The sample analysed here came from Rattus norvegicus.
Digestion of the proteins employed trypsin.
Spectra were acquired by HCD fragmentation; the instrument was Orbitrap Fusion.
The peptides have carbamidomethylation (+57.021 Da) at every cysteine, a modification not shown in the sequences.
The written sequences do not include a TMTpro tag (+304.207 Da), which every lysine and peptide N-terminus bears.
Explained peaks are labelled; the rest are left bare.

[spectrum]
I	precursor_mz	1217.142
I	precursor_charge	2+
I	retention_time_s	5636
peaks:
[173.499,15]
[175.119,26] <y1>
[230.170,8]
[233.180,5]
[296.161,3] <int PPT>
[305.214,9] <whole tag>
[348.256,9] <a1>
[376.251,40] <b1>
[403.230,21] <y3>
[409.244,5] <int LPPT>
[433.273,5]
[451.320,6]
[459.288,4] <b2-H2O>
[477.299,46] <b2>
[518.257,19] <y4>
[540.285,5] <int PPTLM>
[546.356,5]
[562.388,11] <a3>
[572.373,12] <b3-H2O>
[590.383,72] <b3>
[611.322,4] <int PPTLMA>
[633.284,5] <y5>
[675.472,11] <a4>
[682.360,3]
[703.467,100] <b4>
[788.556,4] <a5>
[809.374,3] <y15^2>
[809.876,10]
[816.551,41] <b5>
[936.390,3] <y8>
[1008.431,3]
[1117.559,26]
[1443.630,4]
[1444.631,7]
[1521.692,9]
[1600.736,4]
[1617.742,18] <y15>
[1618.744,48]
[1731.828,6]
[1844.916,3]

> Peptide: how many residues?
The peptide has 20 residues.

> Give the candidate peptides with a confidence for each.
ATLLLPPTLMAASSEDDIDR (prob. 0.99)

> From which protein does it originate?
Phosphatase and actin regulator 1 (Phactr1, P62024), residues 38 to 57.

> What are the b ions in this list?
b1, b2, b3, b4 and b5.